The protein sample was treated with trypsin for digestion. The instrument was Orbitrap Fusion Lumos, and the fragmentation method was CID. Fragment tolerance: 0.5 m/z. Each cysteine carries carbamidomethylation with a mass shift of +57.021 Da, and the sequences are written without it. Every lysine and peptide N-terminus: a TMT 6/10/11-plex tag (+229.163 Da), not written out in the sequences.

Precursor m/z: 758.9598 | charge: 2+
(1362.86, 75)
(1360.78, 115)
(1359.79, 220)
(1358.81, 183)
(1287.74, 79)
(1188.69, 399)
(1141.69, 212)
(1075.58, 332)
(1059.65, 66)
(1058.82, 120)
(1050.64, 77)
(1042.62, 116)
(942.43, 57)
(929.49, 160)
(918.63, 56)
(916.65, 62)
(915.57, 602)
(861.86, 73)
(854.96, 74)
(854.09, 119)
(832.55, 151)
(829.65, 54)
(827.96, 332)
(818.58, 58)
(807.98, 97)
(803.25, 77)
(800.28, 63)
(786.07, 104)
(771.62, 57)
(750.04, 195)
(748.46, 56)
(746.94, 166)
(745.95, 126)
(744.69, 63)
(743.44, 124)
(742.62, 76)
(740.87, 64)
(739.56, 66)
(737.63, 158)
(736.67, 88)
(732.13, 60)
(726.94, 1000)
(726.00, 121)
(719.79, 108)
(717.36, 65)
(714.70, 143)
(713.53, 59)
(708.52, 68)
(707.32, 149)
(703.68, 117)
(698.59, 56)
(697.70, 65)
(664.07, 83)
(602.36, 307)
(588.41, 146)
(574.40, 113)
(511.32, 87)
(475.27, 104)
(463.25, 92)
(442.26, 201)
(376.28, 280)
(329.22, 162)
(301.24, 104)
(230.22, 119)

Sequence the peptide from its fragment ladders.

The precursor, m/z 758.9598 with charge state 2+, has neutral mass 1515.905 Da.

Series: y; read from: C-terminus; start: water plus a proton (19.018):
y1 376.28: +357.26 = K(+229.16)
y2 475.27: +98.99 = V
y3 588.41: +113.14 = L/I
y4 717.36: +128.95 = E
y5 818.58: +101.22 = T
y6 915.57: +96.99 = P
y7 1075.58: +160.01 = C(+57.02)
y8 1188.69: +113.11 = L/I
Delta mass, final y ion to intact peptide (MH+): 328.22 = V with the terminal +229.16

The b ladder begins at 1.007 (a proton) and is read from the N-terminus:
b1 329.22: +328.21 = V with the terminal +229.16
b2 442.26: +113.04 = L/I
b3 602.36: +160.10 = C(+57.02)
b? 929.49: +327.13 = an unassigned stretch
b? 1042.62: +113.13 = L/I
b? 1141.69: +99.07 = V
Step from the last b ion to MH+ less water: 357.21 = K(+229.16)

The peptide matched here is VLCPTELVK; its mass is calculated as 1515.910 Da. These steps cannot tell L from I.

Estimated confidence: almost certain, 99%
Peaks accounted for:
915.57: y6
1188.69: y8
1075.58: y7
602.36: b3
376.28: y1
1141.69: b8
442.26: b2
750.04: prec-H2O 2+
329.22: b1
929.49: b6
588.41: y3
1042.62: b7
574.40: a3
475.27: y2
301.24: a1
717.36: y4
916.65: y6 iso1
818.58: y5